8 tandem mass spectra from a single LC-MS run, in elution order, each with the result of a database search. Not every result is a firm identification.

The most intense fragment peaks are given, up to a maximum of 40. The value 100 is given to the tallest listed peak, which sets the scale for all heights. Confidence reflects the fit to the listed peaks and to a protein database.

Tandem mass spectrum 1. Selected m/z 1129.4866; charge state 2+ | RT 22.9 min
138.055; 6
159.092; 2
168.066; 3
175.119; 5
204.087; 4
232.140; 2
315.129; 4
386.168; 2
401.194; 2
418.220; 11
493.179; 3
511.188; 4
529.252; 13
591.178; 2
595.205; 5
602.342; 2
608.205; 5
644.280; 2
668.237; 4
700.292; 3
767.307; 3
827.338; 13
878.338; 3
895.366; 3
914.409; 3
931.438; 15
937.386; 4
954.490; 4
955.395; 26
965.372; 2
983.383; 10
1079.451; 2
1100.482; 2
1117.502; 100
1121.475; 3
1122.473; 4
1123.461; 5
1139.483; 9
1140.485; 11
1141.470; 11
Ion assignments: nothing assigned
Proposed sequence: not identified

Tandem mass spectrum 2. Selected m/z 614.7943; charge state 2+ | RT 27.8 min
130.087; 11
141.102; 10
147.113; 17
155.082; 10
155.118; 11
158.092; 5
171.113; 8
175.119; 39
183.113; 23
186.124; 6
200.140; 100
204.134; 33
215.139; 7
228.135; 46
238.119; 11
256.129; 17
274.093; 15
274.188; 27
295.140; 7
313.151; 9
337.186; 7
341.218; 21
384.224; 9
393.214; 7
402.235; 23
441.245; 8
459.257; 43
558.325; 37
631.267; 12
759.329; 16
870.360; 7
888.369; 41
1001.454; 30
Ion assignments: y1-NH3 at 158.092, y1 at 175.119, a2 at 200.140, b2 at 228.135, b3 at 341.218, y5 at 631.267, y6 at 759.329, y7-H2O at 870.360, y7 at 888.369, y8 at 1001.454
Proposed sequence: NLIEQTN[-17.0265]EER
ID confidence: medium

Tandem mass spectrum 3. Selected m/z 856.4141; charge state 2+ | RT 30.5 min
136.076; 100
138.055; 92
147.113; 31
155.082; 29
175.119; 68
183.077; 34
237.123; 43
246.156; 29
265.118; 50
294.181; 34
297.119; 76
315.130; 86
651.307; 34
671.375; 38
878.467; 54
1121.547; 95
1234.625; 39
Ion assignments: imm(Y) at 136.076, y1 at 175.119, b2-H2O at 183.077, y2 at 246.156, b3-H2O at 297.119, b3 at 315.130, y6 at 878.467, y9 at 1121.547, y10 at 1234.625
Proposed sequence: EANYIGADKYFH[+57.0215]AR
ID confidence: very low
Alternatives: EANYIGADK[+57.0215]YFHAR (very low)
Positional isomers that this scan does not fully resolve.

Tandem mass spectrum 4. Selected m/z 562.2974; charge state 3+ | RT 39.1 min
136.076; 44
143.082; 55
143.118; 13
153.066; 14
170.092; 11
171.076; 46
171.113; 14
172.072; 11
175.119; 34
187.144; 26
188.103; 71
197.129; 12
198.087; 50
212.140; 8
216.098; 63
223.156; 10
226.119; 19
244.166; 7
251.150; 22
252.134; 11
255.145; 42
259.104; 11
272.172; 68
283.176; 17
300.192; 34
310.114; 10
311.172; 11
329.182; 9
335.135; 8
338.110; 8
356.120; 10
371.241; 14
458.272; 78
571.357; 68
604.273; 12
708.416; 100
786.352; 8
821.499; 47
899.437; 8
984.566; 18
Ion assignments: imm(Y) at 136.076, internal LG-CO at 143.118, internal LG at 171.113, internal GN at 172.072, y1 at 175.119, a2 at 188.103, internal VP at 197.129, b2-H2O at 198.087, b2 at 216.098, internal LH-CO at 223.156, internal LH at 251.150, y2-NH3 at 255.145, internal SGN at 259.104, y2 at 272.172, internal LSV at 300.192, b3-H2O at 311.172, b3 at 329.182, internal GNY at 335.135, y3 at 371.241, y4 at 458.272, y5 at 571.357, y6 at 708.416, y7 at 821.499, y8 at 984.566
Proposed sequence: NTLGGSGNYLHLSVPR
ID confidence: high
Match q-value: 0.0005
Source protein: Complement C3 (C3, A0A9L0RG95)
Position in protein: 519-534

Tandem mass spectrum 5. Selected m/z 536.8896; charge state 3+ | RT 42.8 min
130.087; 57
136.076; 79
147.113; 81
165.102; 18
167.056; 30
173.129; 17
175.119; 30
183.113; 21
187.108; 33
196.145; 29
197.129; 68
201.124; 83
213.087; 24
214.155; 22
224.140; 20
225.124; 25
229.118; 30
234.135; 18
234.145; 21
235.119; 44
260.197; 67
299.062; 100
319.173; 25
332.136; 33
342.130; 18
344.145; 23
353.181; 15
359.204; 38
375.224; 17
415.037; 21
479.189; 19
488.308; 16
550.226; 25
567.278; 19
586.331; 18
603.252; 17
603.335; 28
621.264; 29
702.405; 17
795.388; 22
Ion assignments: nothing assigned
Proposed sequence: not identified

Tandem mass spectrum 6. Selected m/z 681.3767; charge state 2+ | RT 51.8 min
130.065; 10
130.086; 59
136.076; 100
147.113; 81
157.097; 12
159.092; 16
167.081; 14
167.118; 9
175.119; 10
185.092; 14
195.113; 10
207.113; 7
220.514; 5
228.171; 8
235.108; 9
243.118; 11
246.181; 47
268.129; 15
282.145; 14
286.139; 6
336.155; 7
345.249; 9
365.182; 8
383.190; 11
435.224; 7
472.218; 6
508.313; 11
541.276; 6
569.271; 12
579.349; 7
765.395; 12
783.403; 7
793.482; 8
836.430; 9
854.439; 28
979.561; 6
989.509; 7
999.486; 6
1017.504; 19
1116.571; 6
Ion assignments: y1-NH3 at 130.086, imm(Y) at 136.076, y1 at 147.113, internal PS-CO at 157.097, imm(W) at 159.092, internal PS-H2O at 167.081, a2 at 167.118, internal PS at 185.092, b2 at 195.113, internal AY-CO at 207.113, y2-H2O at 228.171, internal AY at 235.108, y2 at 246.181, internal PST-H2O at 268.129, b3 at 282.145, internal PST at 286.139, internal TAY at 336.155, y3 at 345.249, b4-H2O at 365.182, b4 at 383.190, internal TAYV at 435.224, internal PSTW at 472.218, y4 at 508.313, a5 at 541.276, b5 at 569.271, y5 at 579.349, b7-H2O at 765.395, b7 at 783.403, y7 at 793.482, b8-H2O at 836.430, b8 at 854.439, y8 at 979.561, a9 at 989.509, b9-H2O at 999.486, b9 at 1017.504, b10 at 1116.571
Proposed sequence: PPSTWLTAYVVK
ID confidence: high
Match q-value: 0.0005

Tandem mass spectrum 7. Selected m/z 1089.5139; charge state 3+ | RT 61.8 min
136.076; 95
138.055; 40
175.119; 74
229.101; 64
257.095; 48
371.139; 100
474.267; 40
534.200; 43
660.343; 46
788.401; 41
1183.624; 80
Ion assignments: imm(Y) at 136.076, y1 at 175.119, a2 at 229.101, b2 at 257.095, b3 at 371.139, y4 at 474.267, b4 at 534.200, y5 at 660.343, y6 at 788.401, y10 at 1183.624
Proposed sequence: C[+39.9949]LNYQQLHFLHVGSC[+57.0215]QDGPQLQWGLER
ID confidence: low

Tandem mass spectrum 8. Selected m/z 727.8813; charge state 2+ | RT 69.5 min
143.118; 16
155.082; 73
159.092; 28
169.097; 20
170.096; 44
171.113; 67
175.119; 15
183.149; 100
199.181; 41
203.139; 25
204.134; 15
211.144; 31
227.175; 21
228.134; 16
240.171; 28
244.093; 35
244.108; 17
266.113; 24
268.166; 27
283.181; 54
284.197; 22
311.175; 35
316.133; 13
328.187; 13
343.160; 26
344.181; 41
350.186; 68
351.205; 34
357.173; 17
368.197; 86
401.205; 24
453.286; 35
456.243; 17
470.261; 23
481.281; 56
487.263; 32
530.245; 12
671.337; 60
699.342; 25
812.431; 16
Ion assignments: imm(W) at 159.092, a2 at 199.181, b2 at 227.175, y3 at 344.181, y4 at 401.205, b4 at 470.261, y5 at 530.245, b7 at 812.431
Proposed sequence: LIQDVWGIEGPID
ID confidence: fairly high
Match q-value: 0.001
Source protein: Vitronectin (VTN, F6V881)
Position in protein: 199-211

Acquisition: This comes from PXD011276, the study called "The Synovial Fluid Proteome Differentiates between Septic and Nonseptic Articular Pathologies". This one is from Equus caballus. The protease used was trypsin. Recorded on Q Exactive.